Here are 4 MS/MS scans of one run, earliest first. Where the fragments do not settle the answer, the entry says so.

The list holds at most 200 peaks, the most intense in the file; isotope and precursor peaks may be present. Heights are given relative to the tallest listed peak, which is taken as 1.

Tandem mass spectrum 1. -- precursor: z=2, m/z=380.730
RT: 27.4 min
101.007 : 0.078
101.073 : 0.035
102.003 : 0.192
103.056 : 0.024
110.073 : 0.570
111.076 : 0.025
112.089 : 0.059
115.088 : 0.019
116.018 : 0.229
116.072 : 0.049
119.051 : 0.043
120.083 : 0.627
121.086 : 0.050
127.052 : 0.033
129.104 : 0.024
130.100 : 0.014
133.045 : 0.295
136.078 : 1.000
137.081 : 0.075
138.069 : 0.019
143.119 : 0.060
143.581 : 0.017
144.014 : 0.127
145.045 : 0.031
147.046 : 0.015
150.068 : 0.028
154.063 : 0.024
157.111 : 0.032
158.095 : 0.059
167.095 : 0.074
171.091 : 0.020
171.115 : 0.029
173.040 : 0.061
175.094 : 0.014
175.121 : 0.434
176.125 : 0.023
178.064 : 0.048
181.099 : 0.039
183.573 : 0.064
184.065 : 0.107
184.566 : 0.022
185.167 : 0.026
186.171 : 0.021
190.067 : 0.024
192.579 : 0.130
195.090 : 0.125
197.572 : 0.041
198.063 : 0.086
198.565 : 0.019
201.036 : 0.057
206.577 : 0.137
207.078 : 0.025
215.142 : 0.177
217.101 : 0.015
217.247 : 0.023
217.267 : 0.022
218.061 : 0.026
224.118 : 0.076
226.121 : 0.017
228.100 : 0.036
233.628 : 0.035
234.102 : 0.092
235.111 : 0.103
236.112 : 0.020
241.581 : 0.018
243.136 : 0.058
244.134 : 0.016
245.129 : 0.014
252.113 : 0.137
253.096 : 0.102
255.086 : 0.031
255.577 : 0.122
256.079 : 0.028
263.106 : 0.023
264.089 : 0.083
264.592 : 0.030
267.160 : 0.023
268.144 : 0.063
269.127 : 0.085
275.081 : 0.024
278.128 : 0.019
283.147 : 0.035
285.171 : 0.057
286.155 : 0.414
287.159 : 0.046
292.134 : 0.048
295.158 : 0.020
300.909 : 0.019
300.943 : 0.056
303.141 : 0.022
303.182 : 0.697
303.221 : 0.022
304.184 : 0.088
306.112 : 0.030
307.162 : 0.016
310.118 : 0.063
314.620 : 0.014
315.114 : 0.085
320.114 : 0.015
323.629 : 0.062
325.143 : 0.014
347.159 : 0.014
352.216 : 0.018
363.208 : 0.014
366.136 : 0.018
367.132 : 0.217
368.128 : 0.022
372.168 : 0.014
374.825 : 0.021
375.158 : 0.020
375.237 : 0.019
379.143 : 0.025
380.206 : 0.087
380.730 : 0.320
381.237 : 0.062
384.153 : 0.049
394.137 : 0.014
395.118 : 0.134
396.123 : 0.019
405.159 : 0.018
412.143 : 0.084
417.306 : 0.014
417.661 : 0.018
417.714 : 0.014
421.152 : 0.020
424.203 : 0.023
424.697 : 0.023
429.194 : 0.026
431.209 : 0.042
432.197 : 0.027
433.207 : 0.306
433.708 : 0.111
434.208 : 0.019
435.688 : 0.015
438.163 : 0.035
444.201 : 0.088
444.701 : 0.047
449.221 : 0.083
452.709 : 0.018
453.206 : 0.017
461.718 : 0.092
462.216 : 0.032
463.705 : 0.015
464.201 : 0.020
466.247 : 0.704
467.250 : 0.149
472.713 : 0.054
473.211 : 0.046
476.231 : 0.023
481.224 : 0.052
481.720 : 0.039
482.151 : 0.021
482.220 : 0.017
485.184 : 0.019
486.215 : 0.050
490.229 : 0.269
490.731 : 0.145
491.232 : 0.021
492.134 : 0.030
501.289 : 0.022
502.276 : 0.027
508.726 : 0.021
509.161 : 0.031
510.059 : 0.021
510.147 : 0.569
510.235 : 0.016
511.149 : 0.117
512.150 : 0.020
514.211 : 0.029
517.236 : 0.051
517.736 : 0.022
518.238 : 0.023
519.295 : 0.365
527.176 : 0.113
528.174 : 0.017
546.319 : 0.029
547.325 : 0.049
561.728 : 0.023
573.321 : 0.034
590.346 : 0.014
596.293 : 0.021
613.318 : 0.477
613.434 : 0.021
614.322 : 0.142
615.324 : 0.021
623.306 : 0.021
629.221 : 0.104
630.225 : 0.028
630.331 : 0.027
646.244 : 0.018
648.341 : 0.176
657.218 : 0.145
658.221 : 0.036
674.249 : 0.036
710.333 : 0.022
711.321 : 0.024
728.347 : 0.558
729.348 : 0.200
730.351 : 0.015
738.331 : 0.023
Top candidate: unassigned

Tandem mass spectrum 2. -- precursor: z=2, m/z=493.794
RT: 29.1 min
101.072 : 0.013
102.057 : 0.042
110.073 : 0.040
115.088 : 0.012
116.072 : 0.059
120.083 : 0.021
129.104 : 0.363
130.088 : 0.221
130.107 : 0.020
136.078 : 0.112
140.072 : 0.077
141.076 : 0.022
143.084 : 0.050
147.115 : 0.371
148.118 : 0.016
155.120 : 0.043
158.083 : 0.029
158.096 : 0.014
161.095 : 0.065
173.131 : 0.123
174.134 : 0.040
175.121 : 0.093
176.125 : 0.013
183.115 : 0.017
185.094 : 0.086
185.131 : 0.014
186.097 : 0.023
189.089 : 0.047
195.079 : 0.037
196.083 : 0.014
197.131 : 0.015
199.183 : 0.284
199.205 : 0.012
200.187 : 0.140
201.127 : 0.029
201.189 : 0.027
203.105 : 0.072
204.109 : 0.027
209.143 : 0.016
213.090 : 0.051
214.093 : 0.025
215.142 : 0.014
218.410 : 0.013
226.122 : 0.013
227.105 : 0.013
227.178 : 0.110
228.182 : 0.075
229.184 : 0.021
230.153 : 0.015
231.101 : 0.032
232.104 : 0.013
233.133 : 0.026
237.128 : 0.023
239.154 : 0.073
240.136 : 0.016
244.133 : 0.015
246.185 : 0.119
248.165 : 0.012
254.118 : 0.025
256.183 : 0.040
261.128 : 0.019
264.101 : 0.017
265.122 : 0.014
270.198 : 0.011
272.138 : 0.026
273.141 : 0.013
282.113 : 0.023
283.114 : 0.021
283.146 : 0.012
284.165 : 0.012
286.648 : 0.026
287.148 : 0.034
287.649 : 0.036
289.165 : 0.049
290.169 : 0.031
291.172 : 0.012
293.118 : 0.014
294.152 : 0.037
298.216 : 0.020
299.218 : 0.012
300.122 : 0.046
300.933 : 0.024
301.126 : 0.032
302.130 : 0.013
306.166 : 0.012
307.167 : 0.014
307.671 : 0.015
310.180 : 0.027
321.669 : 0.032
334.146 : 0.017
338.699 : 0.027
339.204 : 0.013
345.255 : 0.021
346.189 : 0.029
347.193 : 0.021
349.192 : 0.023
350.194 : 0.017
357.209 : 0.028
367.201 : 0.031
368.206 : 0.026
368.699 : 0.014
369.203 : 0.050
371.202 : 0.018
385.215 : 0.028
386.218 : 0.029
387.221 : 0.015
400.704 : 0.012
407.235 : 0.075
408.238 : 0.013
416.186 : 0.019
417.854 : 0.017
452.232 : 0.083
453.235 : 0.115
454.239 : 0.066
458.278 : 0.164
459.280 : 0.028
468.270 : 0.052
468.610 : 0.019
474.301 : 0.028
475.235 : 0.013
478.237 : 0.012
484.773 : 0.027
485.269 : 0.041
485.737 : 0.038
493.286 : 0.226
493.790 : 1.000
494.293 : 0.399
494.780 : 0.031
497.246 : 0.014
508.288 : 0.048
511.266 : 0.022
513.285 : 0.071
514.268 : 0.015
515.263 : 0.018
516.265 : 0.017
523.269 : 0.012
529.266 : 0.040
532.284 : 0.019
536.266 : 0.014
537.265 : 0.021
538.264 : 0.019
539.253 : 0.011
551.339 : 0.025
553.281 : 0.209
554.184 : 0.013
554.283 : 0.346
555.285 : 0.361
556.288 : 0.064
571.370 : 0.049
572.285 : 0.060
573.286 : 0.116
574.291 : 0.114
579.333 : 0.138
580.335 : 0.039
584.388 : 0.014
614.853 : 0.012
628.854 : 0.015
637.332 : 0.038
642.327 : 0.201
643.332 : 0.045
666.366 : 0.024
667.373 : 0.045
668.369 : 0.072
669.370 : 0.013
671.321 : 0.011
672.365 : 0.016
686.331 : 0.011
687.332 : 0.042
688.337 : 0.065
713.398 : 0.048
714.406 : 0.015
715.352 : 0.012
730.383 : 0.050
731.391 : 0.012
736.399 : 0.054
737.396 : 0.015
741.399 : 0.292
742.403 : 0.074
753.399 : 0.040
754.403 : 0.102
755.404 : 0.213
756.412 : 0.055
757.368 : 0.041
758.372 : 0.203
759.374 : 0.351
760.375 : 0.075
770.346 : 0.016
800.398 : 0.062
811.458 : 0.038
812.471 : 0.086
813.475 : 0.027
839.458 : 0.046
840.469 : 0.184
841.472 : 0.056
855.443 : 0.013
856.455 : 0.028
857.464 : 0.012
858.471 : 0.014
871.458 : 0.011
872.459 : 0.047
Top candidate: RLDQLDVK (30%) or RATPSVEVK (20%)
More than one peptide fits the precursor and some of the fragments.
Peak assignments for the first candidate: immonium Q (101.072) | y1-H2O (129.104) | y1-NH3 (130.088) | y1-H2O iso1 (130.107) | y1 (147.115) | y1 iso1 (148.118) | y2 (246.185) | b2 (270.198) | b6++ (371.202) | y4 (474.301) | prec++ (493.790) | prec++ iso1 (494.293) | b4 (513.285) | b6 (741.399) | b6 iso1 (742.403) | a7 (812.471) | a7 iso1 (813.475) | b7 (840.469) | b7 iso1 (841.472)
Probable co-eluting peptide: IIANPEGNR (2+), giving y1 (175.121) | b2 (227.178) | y2 (289.165) | b3 (298.216) | y3 (346.189) | y4 (475.235) | y5 (572.285) | y6 (686.331) | y7 (757.368)

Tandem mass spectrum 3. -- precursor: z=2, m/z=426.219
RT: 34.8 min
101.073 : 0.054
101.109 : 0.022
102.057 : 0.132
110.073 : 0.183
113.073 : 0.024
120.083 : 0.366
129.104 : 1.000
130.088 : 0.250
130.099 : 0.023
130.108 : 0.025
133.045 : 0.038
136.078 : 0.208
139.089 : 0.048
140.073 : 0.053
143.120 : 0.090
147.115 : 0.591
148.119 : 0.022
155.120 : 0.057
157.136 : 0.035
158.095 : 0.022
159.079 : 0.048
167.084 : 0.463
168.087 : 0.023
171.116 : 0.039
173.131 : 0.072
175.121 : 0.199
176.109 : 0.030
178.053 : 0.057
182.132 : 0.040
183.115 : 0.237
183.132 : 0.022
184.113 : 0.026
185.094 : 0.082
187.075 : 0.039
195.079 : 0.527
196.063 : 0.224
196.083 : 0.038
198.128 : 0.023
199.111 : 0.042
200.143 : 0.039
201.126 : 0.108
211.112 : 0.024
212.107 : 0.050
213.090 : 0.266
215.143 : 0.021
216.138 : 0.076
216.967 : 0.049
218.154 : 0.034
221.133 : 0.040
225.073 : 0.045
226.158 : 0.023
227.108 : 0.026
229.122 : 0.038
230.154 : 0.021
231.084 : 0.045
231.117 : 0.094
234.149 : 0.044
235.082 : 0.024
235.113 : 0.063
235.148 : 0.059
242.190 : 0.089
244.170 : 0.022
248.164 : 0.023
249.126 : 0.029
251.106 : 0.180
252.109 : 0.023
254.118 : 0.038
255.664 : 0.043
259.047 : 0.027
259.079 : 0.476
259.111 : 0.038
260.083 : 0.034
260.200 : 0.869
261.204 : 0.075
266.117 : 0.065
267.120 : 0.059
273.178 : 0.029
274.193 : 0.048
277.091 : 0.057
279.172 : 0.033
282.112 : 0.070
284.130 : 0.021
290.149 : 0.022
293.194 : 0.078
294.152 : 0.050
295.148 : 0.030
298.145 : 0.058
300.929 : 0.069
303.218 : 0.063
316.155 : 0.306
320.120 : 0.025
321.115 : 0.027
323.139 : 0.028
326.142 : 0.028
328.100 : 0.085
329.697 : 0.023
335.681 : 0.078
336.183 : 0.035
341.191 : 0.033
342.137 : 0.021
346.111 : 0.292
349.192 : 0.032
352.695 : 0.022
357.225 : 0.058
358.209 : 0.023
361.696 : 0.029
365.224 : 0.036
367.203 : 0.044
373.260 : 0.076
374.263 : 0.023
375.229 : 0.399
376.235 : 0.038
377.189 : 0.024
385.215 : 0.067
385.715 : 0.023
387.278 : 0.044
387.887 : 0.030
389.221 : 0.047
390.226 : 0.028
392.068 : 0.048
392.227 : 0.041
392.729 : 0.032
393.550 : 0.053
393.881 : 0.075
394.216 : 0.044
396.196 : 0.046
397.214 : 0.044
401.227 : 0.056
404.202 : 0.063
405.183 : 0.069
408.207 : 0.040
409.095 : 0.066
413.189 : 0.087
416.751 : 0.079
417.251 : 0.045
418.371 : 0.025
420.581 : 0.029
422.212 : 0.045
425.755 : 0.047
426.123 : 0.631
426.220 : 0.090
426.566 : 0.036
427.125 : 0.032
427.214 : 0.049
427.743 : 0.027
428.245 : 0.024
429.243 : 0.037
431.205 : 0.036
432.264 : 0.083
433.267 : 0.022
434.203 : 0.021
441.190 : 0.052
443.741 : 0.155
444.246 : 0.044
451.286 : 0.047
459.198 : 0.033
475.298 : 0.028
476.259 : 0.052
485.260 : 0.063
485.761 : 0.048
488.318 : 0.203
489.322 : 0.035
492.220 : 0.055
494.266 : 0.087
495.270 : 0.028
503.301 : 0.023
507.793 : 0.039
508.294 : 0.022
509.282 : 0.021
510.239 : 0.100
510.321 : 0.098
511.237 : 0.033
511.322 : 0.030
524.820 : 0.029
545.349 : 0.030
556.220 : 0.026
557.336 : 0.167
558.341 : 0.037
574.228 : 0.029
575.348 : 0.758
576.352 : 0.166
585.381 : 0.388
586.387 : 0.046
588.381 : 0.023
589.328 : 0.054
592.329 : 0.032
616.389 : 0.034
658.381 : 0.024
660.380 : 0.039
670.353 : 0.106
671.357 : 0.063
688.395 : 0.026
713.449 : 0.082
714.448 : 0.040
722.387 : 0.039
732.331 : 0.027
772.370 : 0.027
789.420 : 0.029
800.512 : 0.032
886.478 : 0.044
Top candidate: EM[+15.9949]SLDLK (85%)
Modified residues: oxidation on M2
Theoretical neutral mass: 850.4106 Da
Protein: Purine nucleoside phosphorylase (RAK27_17435, A0AAW9K6X1)
Peak assignments: immonium K (101.109) | a1 (102.057) | y1-H2O (129.104) | y1-NH3 (130.088) | y1-H2O iso1 (130.108) | y1 (147.115) | y1 iso1 (148.119) | b2-CH4SO (213.090) | y2-H2O (242.190) | b2-H2O (259.079) | b2-H2O iso1 (260.083) | y2 (260.200) | y2 iso1 (261.204) | b2 (277.091) | y5-H2O++ (279.172) | internal-SLD-H2O (298.145) | internal-SLD (316.155) | y6-CH4SO++ (329.697) | b3-H2O (346.111) | y6-H2O++ (352.695) | y6++ (361.696) | y3 (375.229) | y3 iso1 (376.235) | prec++ (426.220) | internal-SLDL (429.243) | b4-H2O (459.198) | y4 (488.318) | y4 iso1 (489.322) | y5-H2O (557.336) | y5-H2O iso1 (558.341) | b5-H2O (574.228) | y5 (575.348) | y5 iso1 (576.352) | y6 (722.387)

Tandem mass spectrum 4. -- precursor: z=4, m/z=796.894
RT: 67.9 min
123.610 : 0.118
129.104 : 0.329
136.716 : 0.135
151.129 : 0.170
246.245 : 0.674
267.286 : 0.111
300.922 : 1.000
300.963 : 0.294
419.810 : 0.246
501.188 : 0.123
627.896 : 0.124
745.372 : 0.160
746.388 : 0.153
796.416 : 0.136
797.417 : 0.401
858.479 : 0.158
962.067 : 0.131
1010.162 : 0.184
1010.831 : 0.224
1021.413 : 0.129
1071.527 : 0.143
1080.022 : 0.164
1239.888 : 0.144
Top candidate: unassigned

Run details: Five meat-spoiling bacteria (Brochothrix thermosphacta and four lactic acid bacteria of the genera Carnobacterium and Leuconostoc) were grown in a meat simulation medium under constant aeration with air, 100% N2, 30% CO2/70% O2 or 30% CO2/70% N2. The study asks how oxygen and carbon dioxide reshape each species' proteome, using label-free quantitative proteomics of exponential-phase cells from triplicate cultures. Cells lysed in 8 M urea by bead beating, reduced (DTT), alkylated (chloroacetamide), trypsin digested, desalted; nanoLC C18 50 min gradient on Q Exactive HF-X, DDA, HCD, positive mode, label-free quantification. Sample details: material: bacterial cells; medium: meat simulation medium; time: exponential growth phase. For digestion, trypsin was used. The mass spectrometer used was Q Exactive HF-X, with HCD as the fragmentation method.